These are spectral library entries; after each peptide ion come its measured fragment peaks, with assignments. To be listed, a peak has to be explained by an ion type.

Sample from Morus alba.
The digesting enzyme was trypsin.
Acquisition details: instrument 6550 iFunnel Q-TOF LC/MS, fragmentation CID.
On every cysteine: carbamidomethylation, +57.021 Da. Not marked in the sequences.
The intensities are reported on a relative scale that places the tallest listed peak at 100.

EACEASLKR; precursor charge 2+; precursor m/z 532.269
102.054 24 a1
173.089 9 a2
175.120 30 y1
201.083 6 b2
252.167 14 y4++
272.160 6 internal ASL
361.124 23 b3
399.268 19 y3-NH3
416.294 6 y3
432.227 49 y7++
503.326 16 y4
523.255 100 prec-H2O++
574.364 32 y5
648.235 23 b6
703.409 39 y6
846.425 4 y7-NH3
863.428 45 y7
Probability correct: 90%